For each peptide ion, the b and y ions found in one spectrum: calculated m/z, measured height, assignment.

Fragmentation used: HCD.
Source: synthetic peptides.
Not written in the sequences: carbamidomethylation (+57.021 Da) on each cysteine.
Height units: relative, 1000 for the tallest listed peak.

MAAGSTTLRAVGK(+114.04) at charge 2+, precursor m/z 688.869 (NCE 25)
(203.085, 230) (b2)
(261.156, 410) (y1)
(274.122, 300) (b3)
(318.177, 1000) (y2)
(417.246, 120) (y3)
(488.283, 190) (y4)
(552.312, 240) (y10 2+)
(587.831, 710) (y11 2+)
(623.349, 210) (y12 2+)
(644.384, 320) (y5)
(757.468, 180) (y6)
(858.516, 320) (y7)
(889.456, 180) (b9)
(959.563, 490) (y8)
(1046.595, 230) (y9)
(1059.562, 920) (b11)
(1103.617, 420) (y10)
(1116.583, 270) (b12)
(1174.654, 270) (y11)

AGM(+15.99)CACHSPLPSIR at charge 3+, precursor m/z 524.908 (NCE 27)
(129.066, 90) (b2)
(175.119, 40) (y1)
(236.648, 160) (y4 2+)
(276.101, 100) (b3)
(341.716, 40) (y6 2+)
(375.235, 40) (y3)
(385.232, 40) (y7 2+)
(402.633, 50) (b7 2+)
(436.132, 20) (b4)
(446.149, 150) (b8 2+)
(453.761, 70) (y8 2+)
(472.288, 1000) (y4)
(494.675, 70) (b9 2+)
(507.169, 20) (b5)
(533.777, 130) (y9 2+)
(551.217, 60) (b10 2+)
(569.295, 170) (y10 2+)
(585.372, 60) (y5)
(649.311, 770) (y11 2+)
(682.425, 640) (y6)
(722.828, 320) (y12 2+)
(751.339, 290) (y13 2+)
(769.457, 170) (y7)
(804.259, 20) (b7)
(891.291, 50) (b8)
(906.516, 60) (y8)
(1101.427, 20) (b10)

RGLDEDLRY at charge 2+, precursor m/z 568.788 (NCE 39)
(182.081, 290) (y1)
(214.130, 20) (b2)
(286.145, 20) (b5 2+)
(327.214, 60) (b3)
(338.182, 80) (y2)
(442.241, 460) (b4)
(451.266, 870) (y3)
(478.251, 50) (b8 2+)
(566.293, 30) (y4)
(571.283, 150) (b5)
(686.310, 1000) (b6)
(695.336, 90) (y5)
(799.394, 80) (b7)
(810.363, 30) (y6)
(923.447, 30) (y7)
(980.468, 50) (y8)

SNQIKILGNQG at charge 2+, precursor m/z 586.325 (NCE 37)
(202.082, 640) (b2)
(204.098, 290) (y2)
(318.141, 60) (y3)
(330.141, 1000) (b3)
(375.162, 40) (y4)
(443.225, 380) (b4)
(488.246, 90) (y5)
(571.320, 60) (b5)
(601.330, 30) (y6)
(684.404, 320) (b6)
(729.425, 170) (y7)
(797.488, 110) (b7)
(842.509, 80) (y8)
(854.509, 70) (b8)
(968.552, 40) (b9)
(970.568, 20) (y9)

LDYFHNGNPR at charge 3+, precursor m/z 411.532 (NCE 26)
(175.119, 30) (y1)
(229.118, 120) (b2)
(272.172, 110) (y2)
(347.673, 860) (y6 2+)
(386.215, 30) (y3)
(421.207, 410) (y7 2+)
(443.236, 230) (y4)
(502.738, 450) (y8 2+)
(557.279, 640) (y5)
(560.252, 1000) (y9 2+)
(694.338, 460) (y6)
(841.406, 130) (y7)

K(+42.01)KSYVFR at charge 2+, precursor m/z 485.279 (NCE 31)
(175.119, 90) (y1)
(299.208, 170) (b2)
(322.187, 60) (y2)
(386.240, 30) (b3)
(400.227, 50) (y6 2+)
(421.256, 50) (y3)
(584.319, 120) (y4)
(671.351, 1000) (y5)
(799.446, 250) (y6)

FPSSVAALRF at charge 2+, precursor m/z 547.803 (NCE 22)
(166.086, 20) (y1)
(245.128, 240) (b2)
(322.187, 40) (y2)
(332.160, 80) (b3)
(338.711, 20) (y6 2+)
(419.193, 50) (b4)
(425.743, 40) (y8 2+)
(435.271, 50) (y3)
(465.264, 220) (b9 2+)
(474.269, 1000) (y9 2+)
(506.309, 120) (y4)
(518.261, 140) (b5)
(577.346, 410) (y5)
(589.298, 50) (b6)
(660.335, 20) (b7)
(676.414, 140) (y6)
(763.446, 150) (y7)
(850.478, 520) (y8)
(947.531, 90) (y9)

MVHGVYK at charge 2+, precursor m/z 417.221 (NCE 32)
(147.113, 526) (y1)
(231.116, 105) (b2)
(302.166, 1000) (y5 2+)
(310.176, 453) (y2)
(351.700, 137) (y6 2+)
(368.175, 232) (b3)
(409.245, 116) (y3)
(425.197, 284) (b4)
(466.266, 695) (y4)
(524.265, 200) (b5)
(603.325, 769) (y5)
(687.328, 21) (b6)
(702.393, 211) (y6)

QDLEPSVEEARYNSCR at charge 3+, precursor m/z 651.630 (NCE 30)
(244.093, 50) (b2)
(357.177, 40) (b3)
(463.717, 40) (y7 2+)
(486.219, 10) (b4)
(528.238, 20) (y8 2+)
(592.759, 50) (y9 2+)
(642.294, 40) (y10 2+)
(685.810, 80) (y11 2+)
(734.336, 1000) (y12 2+)
(798.857, 130) (y13 2+)
(855.389, 190) (y6)
(912.913, 70) (y15 2+)

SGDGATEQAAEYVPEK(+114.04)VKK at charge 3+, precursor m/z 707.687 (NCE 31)
(145.061, 200) (b2)
(147.113, 40) (y1)
(260.088, 140) (b3)
(275.208, 50) (y2)
(317.109, 70) (b4)
(374.276, 20) (y3)
(388.146, 80) (b5)
(421.758, 250) (y6 2+)
(471.293, 30) (y7 2+)
(489.194, 20) (b6)
(616.414, 60) (y4)
(618.237, 20) (b7)
(652.864, 40) (y10 2+)
(688.383, 70) (y11 2+)
(745.457, 30) (y5)
(746.295, 20) (b8)
(752.412, 100) (y12 2+)
(816.933, 110) (y13 2+)
(842.509, 1000) (y6)
(867.457, 290) (y14 2+)
(888.369, 30) (b10)
(902.976, 60) (y15 2+)
(931.486, 110) (y16 2+)
(941.578, 190) (y7)
(989.000, 60) (y17 2+)
(1017.412, 80) (b11)
(1104.641, 160) (y8)
(1180.475, 30) (b12)
(1233.684, 100) (y9)
(1304.721, 100) (y10)
(1375.758, 60) (y11)

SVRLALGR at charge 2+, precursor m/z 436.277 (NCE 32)
(175.119, 490) (y1)
(187.108, 320) (b2)
(232.140, 130) (y2)
(264.169, 20) (b5 2+)
(343.209, 270) (b3)
(345.224, 180) (y3)
(392.761, 80) (y7 2+)
(416.262, 530) (y4)
(456.293, 60) (b4)
(527.330, 370) (b5)
(529.346, 1000) (y5)
(640.414, 410) (b6)
(685.447, 20) (y6)
(697.436, 400) (b7)

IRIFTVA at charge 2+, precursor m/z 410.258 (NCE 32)
(189.123, 133) (y2)
(270.192, 156) (b2)
(316.200, 33) (b5 2+)
(383.277, 89) (b3)
(530.345, 322) (b4)
(631.393, 1000) (b5)
(706.425, 33) (y6)
(730.461, 133) (b6)

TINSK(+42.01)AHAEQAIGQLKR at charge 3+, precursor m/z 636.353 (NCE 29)
(175.119, 50) (y1)
(215.139, 120) (b2)
(329.182, 10) (b3)
(357.735, 10) (y6 2+)
(416.298, 10) (y3)
(601.378, 90) (y5)
(625.852, 60) (y11 2+)
(661.370, 70) (y12 2+)
(714.462, 30) (y6)
(746.423, 70) (y13 2+)
(785.499, 20) (y7)
(789.939, 160) (y14 2+)
(846.961, 1000) (y15 2+)
(903.503, 40) (y16 2+)
(913.558, 20) (y8)
(1042.600, 20) (y9)
(1113.637, 30) (y10)
(1250.696, 20) (y11)

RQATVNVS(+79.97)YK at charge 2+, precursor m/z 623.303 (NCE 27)
(147.113, 790) (y1)
(285.167, 110) (b2)
(310.176, 910) (y2)
(356.204, 80) (b3)
(385.219, 100) (b7 2+)
(457.252, 160) (b4)
(477.174, 210) (y3)
(556.320, 590) (b5)
(670.363, 1000) (b6)
(769.432, 810) (b7)